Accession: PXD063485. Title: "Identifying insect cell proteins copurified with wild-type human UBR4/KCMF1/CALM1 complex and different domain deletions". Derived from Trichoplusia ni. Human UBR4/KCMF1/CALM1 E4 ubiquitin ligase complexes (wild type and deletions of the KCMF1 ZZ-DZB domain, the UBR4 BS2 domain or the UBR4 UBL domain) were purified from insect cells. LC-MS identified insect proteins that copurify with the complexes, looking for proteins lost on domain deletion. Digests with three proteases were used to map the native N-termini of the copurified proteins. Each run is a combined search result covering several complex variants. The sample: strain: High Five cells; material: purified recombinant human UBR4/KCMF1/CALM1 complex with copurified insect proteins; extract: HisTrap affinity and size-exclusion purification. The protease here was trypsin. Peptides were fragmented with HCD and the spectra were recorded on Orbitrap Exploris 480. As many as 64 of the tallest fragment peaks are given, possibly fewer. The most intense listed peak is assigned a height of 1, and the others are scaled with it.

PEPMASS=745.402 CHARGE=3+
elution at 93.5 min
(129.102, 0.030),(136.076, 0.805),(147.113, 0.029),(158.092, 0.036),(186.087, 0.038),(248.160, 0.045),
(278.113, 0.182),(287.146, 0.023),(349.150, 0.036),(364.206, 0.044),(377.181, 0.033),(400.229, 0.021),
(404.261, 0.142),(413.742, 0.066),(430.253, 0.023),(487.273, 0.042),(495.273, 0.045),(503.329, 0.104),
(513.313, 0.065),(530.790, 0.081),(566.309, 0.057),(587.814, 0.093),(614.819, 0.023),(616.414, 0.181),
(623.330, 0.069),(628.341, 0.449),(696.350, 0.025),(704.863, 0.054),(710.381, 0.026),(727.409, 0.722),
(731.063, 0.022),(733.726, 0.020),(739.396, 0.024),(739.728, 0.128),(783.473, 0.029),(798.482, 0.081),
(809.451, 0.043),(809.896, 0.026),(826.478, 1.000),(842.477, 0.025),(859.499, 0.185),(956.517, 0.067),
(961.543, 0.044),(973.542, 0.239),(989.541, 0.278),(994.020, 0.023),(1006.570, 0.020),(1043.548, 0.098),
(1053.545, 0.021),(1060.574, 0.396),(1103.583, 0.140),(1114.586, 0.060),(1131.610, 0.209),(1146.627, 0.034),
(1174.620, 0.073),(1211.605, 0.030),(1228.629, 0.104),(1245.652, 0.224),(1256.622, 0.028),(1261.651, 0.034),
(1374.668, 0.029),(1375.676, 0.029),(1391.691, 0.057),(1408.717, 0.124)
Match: (+43.01)-SRIIDVVYNASNNELVRTK (more likely than not, 80%)
Precursor neutral mass: 2233.184 Da
Fragment assignments: 826.48 b7, 136.08 immonium Y, 727.41 b6, 628.34 b5, 1060.57 y9, 989.54 b8, 973.54 y8, 1245.65 y11, 1131.61 y10, 859.50 y7, 278.11 int(YN), 616.41 y5, 404.26 y3, 1103.58 b9, 739.73 p-17(3+), 1408.72 y12, 503.33 y4, 1228.63 y11-17, 1043.55 y9-17, 587.81 b10(2+), 530.79 y9(2+), 798.48 a7, 1174.62 b10, 623.33 y11(2+), 956.52 y8-17, 413.74 b7(2+), 513.31 b4, 1114.59 y10-17, 1391.69 y12-17, 566.31 y10(2+), 704.86 y12(2+), 248.16 y2, 495.27 b8(2+), 961.54 a8, 364.21 b6(2+), 809.45 b7-17, 487.27 y8(2+), 186.09 int(NA), 349.15 int(YNA), 158.09 int(NA-28), 1261.65 b11, 1146.63 a10, 377.18 int(VYN), 129.10 y1-18, 147.11 y1, 809.90 b14(2+), 710.38 b6-17, 696.35 y12-17(2+), 842.48 y7-17, 739.40 p-18(3+), 287.15 b2, 994.02 b17(2+), 430.25 y7(2+), 614.82 y11-17(2+), 400.23 b3